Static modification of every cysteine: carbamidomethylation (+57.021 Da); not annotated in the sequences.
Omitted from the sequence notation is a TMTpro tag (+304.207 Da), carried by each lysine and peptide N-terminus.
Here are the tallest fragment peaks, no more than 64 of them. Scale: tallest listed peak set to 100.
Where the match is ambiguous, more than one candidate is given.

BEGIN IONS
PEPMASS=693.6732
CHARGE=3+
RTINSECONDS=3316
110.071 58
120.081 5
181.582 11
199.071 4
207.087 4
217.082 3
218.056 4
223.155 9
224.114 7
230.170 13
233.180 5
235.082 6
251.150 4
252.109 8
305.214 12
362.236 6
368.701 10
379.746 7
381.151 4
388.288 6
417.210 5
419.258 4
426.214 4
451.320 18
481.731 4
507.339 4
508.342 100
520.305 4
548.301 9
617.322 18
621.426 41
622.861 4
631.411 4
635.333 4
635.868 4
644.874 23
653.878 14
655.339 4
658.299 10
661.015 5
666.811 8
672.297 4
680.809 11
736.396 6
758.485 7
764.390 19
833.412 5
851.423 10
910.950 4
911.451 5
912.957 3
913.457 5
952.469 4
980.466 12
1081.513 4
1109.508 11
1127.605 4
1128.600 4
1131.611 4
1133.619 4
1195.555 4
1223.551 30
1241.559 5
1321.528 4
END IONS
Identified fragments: 110.071 = immonium H, 120.081 = immonium F, 199.071 = int ES-H2O, 217.082 = int ES, 223.155 = int HI-CO, 224.114 = int NH-CO, 251.150 = int HI, 252.109 = int NH, 305.214 = intact tag, 362.236 = b1, 379.746 = y4++, 381.151 = int ENH, 419.258 = b2, 451.320 = y1, 508.342 = y2, 520.305 = a3, 548.301 = b3, 617.322 = b4-H2O, 621.426 = y3, 635.333 = b4, 661.015 = precursor-H3PO4+++, 680.809 = b10-H3PO4++, 758.485 = y4, 764.390 = b5-H2O, 851.423 = b6-H3PO4, 980.466 = b7-H3PO4, 1109.508 = b8-H3PO4, 1223.551 = b9-H3PO4, 1321.528 = b9
Match: GGESFS[Phospho]EENHIGK, 0.70 or GGES[Phospho]FSEENHIGK, 0.25
Protein match: Regulator of chromosome condensation, putative (PF3D7_0418600, Q8I1Q1)
Protein positions: 1249-1261

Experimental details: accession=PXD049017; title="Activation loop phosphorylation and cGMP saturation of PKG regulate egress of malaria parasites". The material is from Plasmodium falciparum 3D7. Recorded for this sample: strain: 3D7; material: schizonts; treatment: compound 2 for 2 h then washout for 15 min; extract: phosphopeptides (SMOAC TiO2 and Fe-NTA), high pH reversed-phase fraction; tmt mix: PKG-GFP control, pkg T695A and pkg T695E lines (rapamycin treated), 3 biological x 2 technical replicates; fraction: 4. For digestion, trypsin was used. Tandem mass spectra were obtained on Orbitrap Eclipse by means of HCD fragmentation.